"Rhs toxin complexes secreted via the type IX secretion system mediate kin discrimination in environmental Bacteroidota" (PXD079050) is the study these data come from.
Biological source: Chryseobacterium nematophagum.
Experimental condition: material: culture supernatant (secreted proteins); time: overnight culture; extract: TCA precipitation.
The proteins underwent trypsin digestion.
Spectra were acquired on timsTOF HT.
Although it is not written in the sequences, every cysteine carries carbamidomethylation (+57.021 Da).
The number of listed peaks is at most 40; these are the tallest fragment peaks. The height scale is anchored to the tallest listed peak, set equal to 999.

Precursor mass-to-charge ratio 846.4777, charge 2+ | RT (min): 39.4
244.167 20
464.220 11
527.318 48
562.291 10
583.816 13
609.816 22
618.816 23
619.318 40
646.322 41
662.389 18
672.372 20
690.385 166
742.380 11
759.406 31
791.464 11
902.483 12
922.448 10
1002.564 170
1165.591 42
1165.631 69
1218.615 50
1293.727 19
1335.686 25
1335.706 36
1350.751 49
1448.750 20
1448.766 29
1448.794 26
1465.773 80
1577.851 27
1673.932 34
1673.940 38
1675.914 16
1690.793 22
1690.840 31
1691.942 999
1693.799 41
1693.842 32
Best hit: LIDGKYPNYTAVIPK
Posterior probability: 99%
Chemical formula: C80H126N18O22
Calculated monoisotopic mass: 1690.9294 Da
Mass error: +6.8 ppm
Bond coverage: 10 of 14
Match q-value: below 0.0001
Protein: Beta sliding clamp (dnaN, A0A3M7TGK3)
Protein positions: 240-254
Organism: Chryseobacterium nematophagum
Fragment matches:
| m/z | ion |
|---|---|
| 244.17 | y2 |
| 791.46 | y7 |
| 1002.56 | y9 |
| 1165.63 | y10 |
| 1293.73 | y11 |
| 1350.75 | y12 |
| 1465.77 | y13 |
| 527.32 | b5 |
| 690.39 | b6 |
| 1165.59 | b10 |
| 618.82 | b11++ |
| 1335.69 | b12 |
| 1448.77 | b13 |
| 1448.75 | y13-NH3 |
| 672.37 | b6-H2O |
| 1218.62 | b11-H2O |
| 609.82 | b11-H2O++ |
| 662.39 | a6 |
| 1691.94 | p |
| 646.32 | int PNYTAV |